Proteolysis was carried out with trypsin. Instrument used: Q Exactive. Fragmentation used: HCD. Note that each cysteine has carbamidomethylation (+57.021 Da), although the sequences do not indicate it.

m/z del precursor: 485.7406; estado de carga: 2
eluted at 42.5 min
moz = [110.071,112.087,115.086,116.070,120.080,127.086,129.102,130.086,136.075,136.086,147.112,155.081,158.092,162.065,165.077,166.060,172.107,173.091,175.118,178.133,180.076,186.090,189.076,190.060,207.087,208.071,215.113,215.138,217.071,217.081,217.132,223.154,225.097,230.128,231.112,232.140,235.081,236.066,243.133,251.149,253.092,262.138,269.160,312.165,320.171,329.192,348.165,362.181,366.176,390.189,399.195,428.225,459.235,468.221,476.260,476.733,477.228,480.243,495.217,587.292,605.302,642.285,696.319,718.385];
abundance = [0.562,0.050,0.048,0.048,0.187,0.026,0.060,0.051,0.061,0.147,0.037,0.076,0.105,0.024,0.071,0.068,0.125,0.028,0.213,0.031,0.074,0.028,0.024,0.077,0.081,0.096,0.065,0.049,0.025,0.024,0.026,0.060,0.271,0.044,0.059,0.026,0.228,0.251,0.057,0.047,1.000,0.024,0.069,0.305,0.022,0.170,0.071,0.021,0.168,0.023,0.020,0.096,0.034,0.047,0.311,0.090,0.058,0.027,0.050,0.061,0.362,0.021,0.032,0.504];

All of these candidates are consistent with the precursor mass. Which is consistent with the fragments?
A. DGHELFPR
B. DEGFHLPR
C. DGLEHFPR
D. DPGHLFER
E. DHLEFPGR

E - DHLEFPGR. The matched b and y ions number 2 for A, 2 for B, 2 for C, 2 for D and 11 for E.

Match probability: 99%
Matched peaks:
m/z 253.092: b(2)
m/z 110.071: immonium H
m/z 718.385: y(6)
m/z 605.302: y(5)
m/z 476.260: y(4)
m/z 312.165: y(3)-NH3
m/z 225.097: a(2)
m/z 235.081: b(2)-H2O
m/z 175.118: y(1)
m/z 120.080: immonium F
m/z 329.192: y(3)
m/z 366.176: b(3)
m/z 158.092: y(1)-NH3
m/z 428.225: y(7)²⁺
m/z 476.733: precursor-H2O²⁺
m/z 155.081: int PG
m/z 348.165: b(3)-H2O
m/z 215.113: y(2)-NH3
m/z 587.292: y(5)-H2O
m/z 223.154: int HL-CO
m/z 477.228: precursor-NH3²⁺
m/z 243.133: int LE
m/z 495.217: b(4)
m/z 112.087: immonium R-NH3
m/z 215.138: int LE-CO
m/z 251.149: int HL
m/z 459.235: y(4)-NH3
m/z 127.086: int PG-CO
m/z 232.140: y(2)
m/z 642.285: b(5)